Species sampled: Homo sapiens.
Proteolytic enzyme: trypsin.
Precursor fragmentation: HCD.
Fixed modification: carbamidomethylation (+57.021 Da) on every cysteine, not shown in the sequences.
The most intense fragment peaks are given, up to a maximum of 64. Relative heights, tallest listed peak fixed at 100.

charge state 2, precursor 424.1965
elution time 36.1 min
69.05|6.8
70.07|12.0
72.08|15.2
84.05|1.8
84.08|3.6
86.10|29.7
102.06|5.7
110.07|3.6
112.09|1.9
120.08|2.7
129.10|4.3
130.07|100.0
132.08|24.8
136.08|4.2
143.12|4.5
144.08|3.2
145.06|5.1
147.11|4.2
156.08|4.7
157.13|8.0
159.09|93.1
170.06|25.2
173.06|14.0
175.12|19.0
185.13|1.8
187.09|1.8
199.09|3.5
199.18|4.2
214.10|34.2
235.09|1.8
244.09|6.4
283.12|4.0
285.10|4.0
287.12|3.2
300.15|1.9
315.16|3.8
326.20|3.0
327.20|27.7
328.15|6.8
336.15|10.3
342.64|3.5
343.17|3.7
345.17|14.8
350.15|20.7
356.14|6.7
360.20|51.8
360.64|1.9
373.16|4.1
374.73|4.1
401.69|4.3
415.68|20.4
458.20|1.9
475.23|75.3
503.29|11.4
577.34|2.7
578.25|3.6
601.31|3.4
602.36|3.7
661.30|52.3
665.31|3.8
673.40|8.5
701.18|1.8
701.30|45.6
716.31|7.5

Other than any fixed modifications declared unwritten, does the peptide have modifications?
None.

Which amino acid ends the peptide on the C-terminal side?
R = arginine.

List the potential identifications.
1. WWDGQR [95%]

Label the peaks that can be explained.
immonium Q-NH3 84.05, immonium R-NH3 112.09, immonium W 159.09, y1+ 175.12, y3-NH3+ 343.17, a2+ 345.17, y3+ 360.20, b2+ 373.16, precursor-NH3++ 415.68, y4-NH3+ 458.20, y4+ 475.23, y5+ 661.30

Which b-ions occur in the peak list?
b2.

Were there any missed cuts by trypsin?
No missed cleavages.

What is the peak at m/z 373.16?
That's b2+ at m/z 373.16, in other words the first 2 residues (WW), charge 1+.

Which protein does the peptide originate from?
Pre-B-cell leukemia transcription factor-interacting protein 1 (PBXIP1, Q96AQ6), residues 478 to 483.